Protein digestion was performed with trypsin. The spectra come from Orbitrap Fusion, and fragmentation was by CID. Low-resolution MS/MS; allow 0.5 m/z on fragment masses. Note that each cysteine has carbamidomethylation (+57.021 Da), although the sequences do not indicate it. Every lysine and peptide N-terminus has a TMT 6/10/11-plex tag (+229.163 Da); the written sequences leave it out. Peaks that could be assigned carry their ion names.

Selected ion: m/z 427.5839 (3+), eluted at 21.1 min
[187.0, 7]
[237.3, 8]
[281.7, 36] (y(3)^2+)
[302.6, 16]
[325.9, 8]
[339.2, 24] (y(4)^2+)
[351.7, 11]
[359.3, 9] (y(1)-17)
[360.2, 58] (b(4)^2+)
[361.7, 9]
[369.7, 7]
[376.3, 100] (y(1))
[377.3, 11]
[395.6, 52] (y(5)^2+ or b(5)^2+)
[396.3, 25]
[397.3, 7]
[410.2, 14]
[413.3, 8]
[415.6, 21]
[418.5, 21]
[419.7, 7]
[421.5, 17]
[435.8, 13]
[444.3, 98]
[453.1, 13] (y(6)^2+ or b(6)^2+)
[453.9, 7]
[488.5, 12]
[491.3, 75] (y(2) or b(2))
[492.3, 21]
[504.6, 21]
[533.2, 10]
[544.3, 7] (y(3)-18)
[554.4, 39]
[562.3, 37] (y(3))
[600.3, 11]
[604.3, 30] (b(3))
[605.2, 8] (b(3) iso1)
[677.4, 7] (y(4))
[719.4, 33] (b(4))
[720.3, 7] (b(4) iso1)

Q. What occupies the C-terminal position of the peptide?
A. The residue is lysine (K).

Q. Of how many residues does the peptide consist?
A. A total of 7 residues.

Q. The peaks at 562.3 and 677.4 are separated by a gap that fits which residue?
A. The interval measures 115.1 and matches aspartate (D), residue mass 115.0.

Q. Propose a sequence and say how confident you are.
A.
#1 FNIDADK: near certain, 99%

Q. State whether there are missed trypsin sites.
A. The peptide contains none.

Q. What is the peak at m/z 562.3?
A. The peak at m/z 562.3 is y(3): the last 3 residues (ADK), charge 1+.

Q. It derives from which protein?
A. Pyruvate dehydrogenase E1 component (aceE, P0AFG9), residues 875 to 881.

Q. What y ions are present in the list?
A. y1, y3 and y4.